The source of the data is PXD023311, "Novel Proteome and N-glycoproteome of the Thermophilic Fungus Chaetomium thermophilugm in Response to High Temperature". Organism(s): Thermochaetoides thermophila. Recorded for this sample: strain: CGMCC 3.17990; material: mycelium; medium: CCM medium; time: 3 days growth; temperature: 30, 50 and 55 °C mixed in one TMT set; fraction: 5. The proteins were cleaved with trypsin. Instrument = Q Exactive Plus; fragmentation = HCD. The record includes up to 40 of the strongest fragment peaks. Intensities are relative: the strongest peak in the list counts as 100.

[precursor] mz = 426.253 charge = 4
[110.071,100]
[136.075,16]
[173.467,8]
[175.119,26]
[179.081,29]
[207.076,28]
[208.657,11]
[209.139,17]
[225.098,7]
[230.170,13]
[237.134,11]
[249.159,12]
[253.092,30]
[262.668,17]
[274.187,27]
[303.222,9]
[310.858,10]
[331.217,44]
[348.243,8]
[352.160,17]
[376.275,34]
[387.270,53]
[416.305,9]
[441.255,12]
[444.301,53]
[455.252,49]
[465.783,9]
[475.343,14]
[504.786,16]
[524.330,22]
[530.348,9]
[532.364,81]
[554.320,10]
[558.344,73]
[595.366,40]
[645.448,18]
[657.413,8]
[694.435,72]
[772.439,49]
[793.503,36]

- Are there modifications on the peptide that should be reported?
  Yes. The peptide carries the following: a TMT 6/10/11-plex tag on the N-terminus.

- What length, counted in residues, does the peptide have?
  Peptide length = 13 residues.

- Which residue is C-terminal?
  R = arginine.

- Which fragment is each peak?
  {"y1 +R": 175.119, "y2 +V": 274.187, "y3 +L": 387.270, "y4 +H": 524.330, "y4(2+)": 262.668, "y5 +A": 595.366, "y6 +V": 694.435, "y7 +V": 793.503, "y8(2+) +H": 465.783, "y8(3+)": 310.858, "b1 +[TMT6plex]-T": 331.217, "b2 +I": 444.301, "b3 +N": 558.344, "b4 +V": 657.413, "b5 +D": 772.439, "b6(2+) +H": 455.252, "b7(2+) +V": 504.786, "b8(2+) +V": 554.320, "a1": 303.222, "a2": 416.305, "a3": 530.348, "HV-CO internal": 209.139, "DH-CO internal": 225.098, "HV internal": 237.134, "DH internal": 253.092, "VDH internal": 352.160, "imm H": 110.071, "whole tag": 230.170}

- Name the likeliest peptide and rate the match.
  1. [TMT6plex]-TINVDHVVAHLVR [almost certain, 99%]

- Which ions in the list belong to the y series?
  y1, y2, y3, y4, y5, y6, y7 and y8.

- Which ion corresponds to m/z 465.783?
  Ion: y8(2+). m/z: 465.783. Corresponds to the last 8 residues (HVVAHLVR), charge 2+.

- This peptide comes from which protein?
  Putative chromatin structure-remodeling complex protein (CTHT_0044130, G0S909, Chaetomium thermophilum), residues 597 to 609.

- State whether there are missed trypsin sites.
  It has none.